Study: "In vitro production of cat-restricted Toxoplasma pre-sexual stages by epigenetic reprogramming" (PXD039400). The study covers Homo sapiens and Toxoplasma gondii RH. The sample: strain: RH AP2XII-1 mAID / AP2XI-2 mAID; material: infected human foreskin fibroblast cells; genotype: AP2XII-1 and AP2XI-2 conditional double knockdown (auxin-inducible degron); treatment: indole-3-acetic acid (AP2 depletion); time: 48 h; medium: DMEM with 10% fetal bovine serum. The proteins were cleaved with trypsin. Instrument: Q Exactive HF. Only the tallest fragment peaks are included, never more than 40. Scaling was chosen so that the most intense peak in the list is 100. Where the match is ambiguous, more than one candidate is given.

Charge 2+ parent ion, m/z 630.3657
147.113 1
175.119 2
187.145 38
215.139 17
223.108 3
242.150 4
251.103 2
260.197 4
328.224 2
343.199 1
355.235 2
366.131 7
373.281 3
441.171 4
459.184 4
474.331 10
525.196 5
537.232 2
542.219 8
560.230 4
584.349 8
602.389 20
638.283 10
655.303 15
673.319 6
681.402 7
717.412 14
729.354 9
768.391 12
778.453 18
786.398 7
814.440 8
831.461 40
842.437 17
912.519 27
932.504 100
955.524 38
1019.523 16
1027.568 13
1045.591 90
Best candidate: TIITNDGATILK 0.99
Modified residues: none
Formula: C55H98N14O19
Precursor mass error: +2.8 ppm
Backbone bonds with an ion: 9 of 11
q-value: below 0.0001
Source protein: CCT-beta (BN1205_103530, A0A125YLE5)
Residues: 65-76
Protein's organism: Toxoplasma gondii
Residues whose order the peaks leave open: T1-I2, G7-A8
Labelled peaks:
| m/z | ion |
|---|---|
| 147.113 | y1 |
| 260.197 | y2 |
| 373.281 | y3 |
| 474.331 | y4 |
| 602.389 | y6 |
| 717.412 | y7 |
| 831.461 | y8 |
| 932.504 | y9 |
| 1045.591 | y10 |
| 215.139 | b2 |
| 328.224 | b3 |
| 786.398 | b8 |
| 814.440 | y8-NH3 |
| 1027.568 | y10-H2O |
| 768.391 | b8-H2O |
| 187.145 | a2 |
| 343.199 | int(GATI) |